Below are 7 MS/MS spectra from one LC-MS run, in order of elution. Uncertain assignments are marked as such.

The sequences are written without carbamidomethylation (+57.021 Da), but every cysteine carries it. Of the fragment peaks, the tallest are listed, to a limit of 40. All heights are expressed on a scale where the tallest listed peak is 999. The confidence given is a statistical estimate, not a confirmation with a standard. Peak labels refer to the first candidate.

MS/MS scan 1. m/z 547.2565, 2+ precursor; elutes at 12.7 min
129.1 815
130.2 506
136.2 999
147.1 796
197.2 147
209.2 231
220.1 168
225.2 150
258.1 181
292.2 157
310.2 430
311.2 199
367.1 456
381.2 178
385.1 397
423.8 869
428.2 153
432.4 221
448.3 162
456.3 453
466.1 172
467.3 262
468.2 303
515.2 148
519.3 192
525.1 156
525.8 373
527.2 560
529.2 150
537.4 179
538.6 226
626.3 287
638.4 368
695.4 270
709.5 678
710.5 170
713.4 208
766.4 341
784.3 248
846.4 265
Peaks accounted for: 147.1 y1 +K, 310.2 y2 +Y, 381.2 y3 +A, 468.2 y4 +S, 638.4 y6 +AV, 709.5 y7 +A, 846.4 y8 +H, 423.8 y8++, 467.3 y9++ +S, 385.1 b3 +CSH, 456.3 b4 +A, 527.2 b5 +A, 626.3 b6 +V, 713.4 b7 +S, 784.3 b8 +A, 129.1 y1-H2O, 292.2 y2-H2O, 367.1 b3-H2O, 695.4 b7-H2O, 220.1 a2, 428.2 a4, 538.6 p-H2O++, 136.2 Y immonium, 710.5 y7 M+1
Candidate: CSHAAVSAYK
How sure: 99%
Mods: only the fixed ones
Elemental formula: C46H72N14O15S
Explained intensity: 73%
Backbone bonds with an ion: 9 of 9
Protein: Peptidyl-tRNA hydrolase 2, mitochondrial (PTRH2, Q9Y3E5)
Residues whose order the peaks leave open: none

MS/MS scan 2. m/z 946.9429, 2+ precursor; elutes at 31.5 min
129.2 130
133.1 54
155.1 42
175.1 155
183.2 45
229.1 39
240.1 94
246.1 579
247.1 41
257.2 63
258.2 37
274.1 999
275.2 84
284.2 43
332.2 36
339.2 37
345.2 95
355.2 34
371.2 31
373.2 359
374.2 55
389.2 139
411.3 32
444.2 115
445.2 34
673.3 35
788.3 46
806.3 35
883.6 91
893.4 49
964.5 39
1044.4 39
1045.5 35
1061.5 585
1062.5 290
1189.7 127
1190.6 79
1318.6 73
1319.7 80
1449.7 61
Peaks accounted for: 175.1 y1 +R, 389.2 y3 +DV, 806.3 y7, 893.4 y8 +S, 964.5 y9 +A, 1061.5 y10 +P, 1189.7 y11 +K, 1318.6 y12 +E, 1449.7 y13 +M, 373.2 b3 +CLV, 444.2 b4 +A, 257.2 y2-NH3, 371.2 y3-H2O, 788.3 y7-H2O, 1044.4 y10-NH3, 355.2 b3-H2O, 133.1 a1, 246.1 a2, 345.2 a3, 274.1 b2 or y2, 374.2 b3 M+1, 445.2 b4 M+1, 1062.5 y10 M+1, 1190.6 y11 M+1
Candidate: CLVAMEKPASTNSDDVR
How sure: 99%
Mods: only the fixed ones
Elemental formula: C76H129N23O29S2
Explained intensity: 82%
Backbone bonds with an ion: 10 of 16
Protein: Glucose-6-phosphate 1-dehydrogenase (G6PD, P11413)
Residues whose order the peaks leave open: C1-V3, T11-D14, D15-V16

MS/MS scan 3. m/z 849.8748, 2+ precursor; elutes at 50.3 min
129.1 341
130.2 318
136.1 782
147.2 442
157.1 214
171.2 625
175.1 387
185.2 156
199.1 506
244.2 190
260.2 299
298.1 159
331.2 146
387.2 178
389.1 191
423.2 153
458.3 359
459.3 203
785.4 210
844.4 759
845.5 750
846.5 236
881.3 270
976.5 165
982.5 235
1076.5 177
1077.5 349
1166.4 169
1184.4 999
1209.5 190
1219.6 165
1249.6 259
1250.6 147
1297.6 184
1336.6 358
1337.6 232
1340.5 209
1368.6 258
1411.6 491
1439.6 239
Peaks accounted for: no ion series assigned
Candidate: none found

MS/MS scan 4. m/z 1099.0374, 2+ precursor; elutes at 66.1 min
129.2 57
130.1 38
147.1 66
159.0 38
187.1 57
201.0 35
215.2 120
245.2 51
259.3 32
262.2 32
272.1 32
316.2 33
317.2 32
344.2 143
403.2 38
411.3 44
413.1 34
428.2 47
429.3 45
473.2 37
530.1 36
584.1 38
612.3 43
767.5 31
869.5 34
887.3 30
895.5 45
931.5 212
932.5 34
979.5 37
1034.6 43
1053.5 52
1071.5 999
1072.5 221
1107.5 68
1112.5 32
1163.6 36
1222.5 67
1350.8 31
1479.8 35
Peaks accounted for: 147.1 y1 +K, 767.5 y7, 895.5 y8 +Q, 1107.5 y10 +VL, 1222.5 y11 +D, 1350.8 y12 +K, 1479.8 y13 +E, 215.2 b2 +VD, 344.2 b3 +E, 129.2 y1-H2O, 428.2 y4-H2O, 187.1 a2, 316.2 a3
Candidate: VDELTCEKDVLQGELEAVK with a sodium ion in place of a proton (+21.982 Da) (unlocalised)
How sure: 90%
Protein: C-Jun-amino-terminal kinase-interacting protein 4 (SPAG9, O60271)

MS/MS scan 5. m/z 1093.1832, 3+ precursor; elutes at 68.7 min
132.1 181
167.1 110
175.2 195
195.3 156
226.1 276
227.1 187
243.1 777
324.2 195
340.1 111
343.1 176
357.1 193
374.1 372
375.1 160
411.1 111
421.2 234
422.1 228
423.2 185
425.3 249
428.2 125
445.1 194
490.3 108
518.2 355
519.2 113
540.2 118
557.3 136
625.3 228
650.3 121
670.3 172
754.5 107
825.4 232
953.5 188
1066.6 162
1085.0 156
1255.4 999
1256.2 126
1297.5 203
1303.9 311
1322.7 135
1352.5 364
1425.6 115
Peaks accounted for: 175.2 y1 +R, 425.3 y3 +HL, 625.3 y5 +AE, 754.5 y6 +E, 825.4 y7 +A, 953.5 y8 +Q, 1066.6 y9 +L, 1255.4 y23++, 1303.9 y24++ +P, 1352.5 y25++ +P, 243.1 b2 +NQ, 374.1 b3 +M, 445.1 b4 +A, 1085.0 y20-H2O++, 226.1 b2-NH3, 357.1 b3-NH3, 428.2 b4-NH3
Candidate: NQMAEPPPPEPPAGPSEVEQQ[Deamidated]LQAEAEHLR
How sure: 20%
Lower-ranked matches: NQMAEPPPPEPPAGPSEVEQ[Deamidated]QLQAEAEHLR (15%); NQMAEPPPPEPPAGPSEVEQQLQAEAEHLR isolated at M+1 (10%); anything else (55%)

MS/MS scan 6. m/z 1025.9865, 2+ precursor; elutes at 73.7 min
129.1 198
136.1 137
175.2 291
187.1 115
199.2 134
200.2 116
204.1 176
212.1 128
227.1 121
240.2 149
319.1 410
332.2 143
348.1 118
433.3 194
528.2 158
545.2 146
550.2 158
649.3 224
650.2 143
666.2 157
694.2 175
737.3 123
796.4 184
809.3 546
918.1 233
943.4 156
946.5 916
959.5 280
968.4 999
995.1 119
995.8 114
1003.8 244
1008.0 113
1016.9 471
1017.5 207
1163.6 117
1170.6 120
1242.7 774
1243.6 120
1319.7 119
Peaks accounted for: 175.2 y1 +R, 319.1 y3 +GS, 545.2 y5 +PE, 943.4 y9, 1242.7 y11 +WL, 918.1 y16++, 968.4 y17++ +T, 694.2 b6, 809.3 b7 +D, 528.2 y5-NH3, 959.5 y17-H2O++, 199.2 b2-H2O, 666.2 a6, 1016.9 p-H2O++, 1243.6 y11 M+1
Candidate: DTPTQEDWLVSVLPEGSR plus a sodium ion in place of a proton (+21.982 Da), site not determined
How sure: 90%
Protein: Xaa-Pro aminopeptidase 1 (XPNPEP1, Q9NQW7)

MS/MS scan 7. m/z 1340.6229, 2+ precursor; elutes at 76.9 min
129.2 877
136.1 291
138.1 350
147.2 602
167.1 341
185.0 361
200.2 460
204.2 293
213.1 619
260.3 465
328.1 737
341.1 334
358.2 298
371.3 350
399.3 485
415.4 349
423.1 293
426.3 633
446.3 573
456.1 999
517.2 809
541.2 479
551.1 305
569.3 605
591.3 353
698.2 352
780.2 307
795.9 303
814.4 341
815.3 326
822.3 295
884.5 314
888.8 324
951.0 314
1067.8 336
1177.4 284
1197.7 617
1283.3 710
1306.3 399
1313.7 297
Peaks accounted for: no ion series assigned
Candidate: no reliable match

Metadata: Material from Homo sapiens was analysed. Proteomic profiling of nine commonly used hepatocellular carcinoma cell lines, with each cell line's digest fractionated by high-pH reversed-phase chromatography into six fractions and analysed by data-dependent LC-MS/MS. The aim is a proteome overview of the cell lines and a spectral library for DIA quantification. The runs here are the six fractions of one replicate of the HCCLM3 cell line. The sample: run type: fraction series; strain: HCCLM3; material: cultured cells; health: hepatocellular carcinoma; medium: DMEM with 10% fetal bovine serum; extract: whole-cell lysate tryptic peptides, high-pH reversed-phase fractionated; fraction: 3. The protein sample was treated with trypsin for digestion. The instrument in this experiment was Q Exactive HF; ions were fragmented by HCD. Fragment m/z values are accurate only to about 0.5.